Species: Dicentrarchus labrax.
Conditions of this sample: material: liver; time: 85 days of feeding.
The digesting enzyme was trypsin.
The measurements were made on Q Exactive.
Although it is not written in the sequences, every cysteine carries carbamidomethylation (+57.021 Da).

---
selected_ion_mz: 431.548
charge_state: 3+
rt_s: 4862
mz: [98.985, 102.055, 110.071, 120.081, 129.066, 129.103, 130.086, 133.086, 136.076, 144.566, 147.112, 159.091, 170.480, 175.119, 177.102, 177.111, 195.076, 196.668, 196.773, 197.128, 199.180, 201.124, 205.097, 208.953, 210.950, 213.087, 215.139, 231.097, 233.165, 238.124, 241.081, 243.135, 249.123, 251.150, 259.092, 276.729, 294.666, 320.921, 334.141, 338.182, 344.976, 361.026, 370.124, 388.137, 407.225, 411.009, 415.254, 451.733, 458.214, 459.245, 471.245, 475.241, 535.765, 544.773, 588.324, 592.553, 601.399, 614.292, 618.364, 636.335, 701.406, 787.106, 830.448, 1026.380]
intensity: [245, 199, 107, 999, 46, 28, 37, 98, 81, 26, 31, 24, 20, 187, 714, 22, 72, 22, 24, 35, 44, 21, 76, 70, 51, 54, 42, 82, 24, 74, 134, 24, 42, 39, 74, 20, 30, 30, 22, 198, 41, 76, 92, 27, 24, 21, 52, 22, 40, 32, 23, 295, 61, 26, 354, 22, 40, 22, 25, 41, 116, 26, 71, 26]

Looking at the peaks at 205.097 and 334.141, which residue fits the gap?
The peaks are 129.044 apart, matching glutamate (E) with residue mass 129.043.

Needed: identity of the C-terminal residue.
R, arginine.

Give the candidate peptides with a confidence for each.
- GFEEEILHYR (99%)

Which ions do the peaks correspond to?
102.06 = imm(E), 110.07 = imm(H), 120.08 = imm(F), 136.08 = imm(Y), 175.12 = y1, 177.10 = a2, 205.10 = b2, 215.14 = int EI-CO, 231.10 = int EE-CO, 238.12 = y3++, 241.08 = int EE-H2O, 243.14 = int EI, 251.15 = int LH, 259.09 = int EE, 294.67 = y4++, 334.14 = b3, 338.18 = y2, 370.12 = int EEE-H2O, 388.14 = int EEE, 458.21 = y3-NH3, 471.25 = y7-H2O++, 475.24 = y3, 535.77 = y8-H2O++, 544.77 = y8++, 588.32 = y4, 701.41 = y5, 830.45 = y6

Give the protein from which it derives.
RAD50 homolog, double strand break repair protein (A0A8C4E4H1), residues 1081 to 1090; it is shared, with other genes numbering 8.

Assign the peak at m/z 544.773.
You are looking at y8++ at m/z 544.773, which corresponds to the last 8 residues (EEEILHYR), charge 2+.

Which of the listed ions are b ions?
b2 and b3.